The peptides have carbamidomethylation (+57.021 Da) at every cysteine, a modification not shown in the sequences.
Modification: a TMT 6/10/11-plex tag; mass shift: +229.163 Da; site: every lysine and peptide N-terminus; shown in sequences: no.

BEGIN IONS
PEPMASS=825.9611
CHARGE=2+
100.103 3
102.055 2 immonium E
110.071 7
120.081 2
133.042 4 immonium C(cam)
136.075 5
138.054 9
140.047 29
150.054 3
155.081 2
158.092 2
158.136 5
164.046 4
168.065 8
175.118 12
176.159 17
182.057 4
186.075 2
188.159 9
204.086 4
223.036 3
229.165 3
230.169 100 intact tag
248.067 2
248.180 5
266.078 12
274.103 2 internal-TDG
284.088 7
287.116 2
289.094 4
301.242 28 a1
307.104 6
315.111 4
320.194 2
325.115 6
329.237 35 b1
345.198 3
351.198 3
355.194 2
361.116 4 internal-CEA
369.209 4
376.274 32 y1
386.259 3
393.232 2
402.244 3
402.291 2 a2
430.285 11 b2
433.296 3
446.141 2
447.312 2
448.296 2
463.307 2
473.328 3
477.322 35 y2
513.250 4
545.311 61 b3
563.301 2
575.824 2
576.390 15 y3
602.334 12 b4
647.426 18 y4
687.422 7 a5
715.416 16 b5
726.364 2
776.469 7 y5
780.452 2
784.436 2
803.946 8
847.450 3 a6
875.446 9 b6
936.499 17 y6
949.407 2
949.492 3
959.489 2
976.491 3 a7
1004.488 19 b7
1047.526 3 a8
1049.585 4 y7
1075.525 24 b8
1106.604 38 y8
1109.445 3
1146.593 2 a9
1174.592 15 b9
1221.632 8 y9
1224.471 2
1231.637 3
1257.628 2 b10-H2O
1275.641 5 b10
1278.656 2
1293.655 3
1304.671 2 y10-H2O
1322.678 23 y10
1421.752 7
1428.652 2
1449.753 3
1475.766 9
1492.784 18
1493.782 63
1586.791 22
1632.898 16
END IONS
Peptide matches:
- VTDGLCEAVTK: 0.99
Matched intensity: 59% | Bonds covered: 10 of 10 | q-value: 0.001 | Species: Nematostella vectensis | Cleavage: one end was not made by the enzyme

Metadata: The sample was obtained from Nematostella vectensis. Sample conditions: material: decellularized mesoglea (extracellular matrix). For digestion, trypsin was used. The data come from Q Exactive.